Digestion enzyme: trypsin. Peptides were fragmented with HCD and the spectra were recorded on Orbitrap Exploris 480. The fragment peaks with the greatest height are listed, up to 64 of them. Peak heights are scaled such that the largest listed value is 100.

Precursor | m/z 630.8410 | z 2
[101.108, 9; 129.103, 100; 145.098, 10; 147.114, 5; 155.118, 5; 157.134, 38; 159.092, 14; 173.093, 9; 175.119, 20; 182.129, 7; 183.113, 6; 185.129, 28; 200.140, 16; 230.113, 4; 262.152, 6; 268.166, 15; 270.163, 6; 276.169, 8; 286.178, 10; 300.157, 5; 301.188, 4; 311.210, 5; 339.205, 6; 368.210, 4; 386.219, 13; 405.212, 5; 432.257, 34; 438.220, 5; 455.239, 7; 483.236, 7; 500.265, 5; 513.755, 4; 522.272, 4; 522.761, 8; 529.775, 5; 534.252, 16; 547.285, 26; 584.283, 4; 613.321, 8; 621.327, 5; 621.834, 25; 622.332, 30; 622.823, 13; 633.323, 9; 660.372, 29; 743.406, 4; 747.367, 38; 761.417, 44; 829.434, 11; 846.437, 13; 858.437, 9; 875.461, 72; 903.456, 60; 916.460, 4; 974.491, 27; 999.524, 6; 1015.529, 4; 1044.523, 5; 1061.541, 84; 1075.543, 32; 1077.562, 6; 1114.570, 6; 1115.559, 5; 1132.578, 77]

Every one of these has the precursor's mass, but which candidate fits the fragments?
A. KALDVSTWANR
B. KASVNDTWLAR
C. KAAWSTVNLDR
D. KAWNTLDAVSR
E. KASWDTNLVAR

D: KAWNTLDAVSR. Series b and y, matched ions: 4 for A, 7 for B, 5 for C, 13 for D and 7 for E.

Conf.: 0.99
Assigned peaks:
* 1061.541 = y9
* 1132.578 = y10
* 875.461 = y8
* 761.417 = y7
* 432.257 = y4
* 622.332 = precursor-NH3 2+
* 660.372 = y6
* 547.285 = y5
* 621.834 = precursor-H2O 2+
* 175.119 = y1
* 200.140 = b2
* 159.092 = immonium W
* 386.219 = b3
* 101.108 = a1
* 858.437 = y8-NH3
* 522.761 = y9-NH3 2+
* 182.129 = b2-H2O
* 483.236 = b4-NH3
* 183.113 = b2-NH3
* 1114.570 = y10-H2O
* 999.524 = b9
* 262.152 = y2
* 300.157 = internal LDA
* 1044.523 = y9-NH3
* 500.265 = b4
* 1115.559 = y10-NH3
* 368.210 = b3-H2O
* 522.272 = y9-H2O 2+
* 584.283 = b5-NH3
* 743.406 = y7-H2O